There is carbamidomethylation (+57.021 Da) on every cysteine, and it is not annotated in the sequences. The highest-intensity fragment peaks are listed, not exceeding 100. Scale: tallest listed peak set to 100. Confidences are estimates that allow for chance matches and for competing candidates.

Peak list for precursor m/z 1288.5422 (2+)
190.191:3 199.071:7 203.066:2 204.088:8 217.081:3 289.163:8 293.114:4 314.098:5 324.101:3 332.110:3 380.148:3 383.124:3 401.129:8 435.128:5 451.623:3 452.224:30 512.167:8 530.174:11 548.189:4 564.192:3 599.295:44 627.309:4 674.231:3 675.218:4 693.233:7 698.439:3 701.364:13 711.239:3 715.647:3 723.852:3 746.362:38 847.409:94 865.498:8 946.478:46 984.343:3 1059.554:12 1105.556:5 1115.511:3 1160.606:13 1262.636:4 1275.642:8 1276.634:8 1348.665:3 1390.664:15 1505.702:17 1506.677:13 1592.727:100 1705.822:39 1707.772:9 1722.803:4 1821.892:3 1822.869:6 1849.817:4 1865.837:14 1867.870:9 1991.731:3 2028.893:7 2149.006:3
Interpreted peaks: 289.163 y2+ +NR, 452.224 y3+ +Y, 599.295 y4+ +F, 746.362 y5+ +F, 847.409 y6+ +T, 946.478 y7+ +V, 1059.554 y8+ +L, 1160.606 y9+ +T, 1275.642 y10+ +D, 1390.664 y11+ +D, 1505.702 y12+ +D, 1592.727 y13+ +S, 1705.822 y14+ +L, 1865.837 y15+ +C, 2028.893 y16+ +Y, 217.081 b2+ +ES, 332.110 b3+ +D, 548.189 b5+ +SE, 711.239 b6+ +Y, 984.343 b8+ +CL, 199.071 b2-H2O+, 314.098 b3-H2O+, 401.129 b4-H2O+, 530.174 b5-H2O+, 693.233 b6-H2O+, 203.066 internal-SD, 293.114 internal-EY, 324.101 internal-YC, 380.148 internal-SEY
Ranking:
1. ESDSEYCLSDDDTLVTFFYNR: 0.99
Modified residues: only the fixed ones
Precursor error: +0.1 ppm
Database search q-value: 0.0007

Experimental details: The origin of the sample is Danio rerio. The study asks how Notch signaling affects bone regeneration after mandibular injury in zebrafish, using pharmacological Notch inhibition and conditional transgenic Notch stimulation. Proteomics of the regenerating mandible tissue was used to examine how Notch shapes the metabolic landscape of the callus. Conditions of this sample: material: regenerating mandible tissue. The peptides come from proteins digested with trypsin. The spectra were recorded on Q Exactive HF. Peaks come from MaxQuant's processed lists, in which most multiply charged fragments are given as 1+.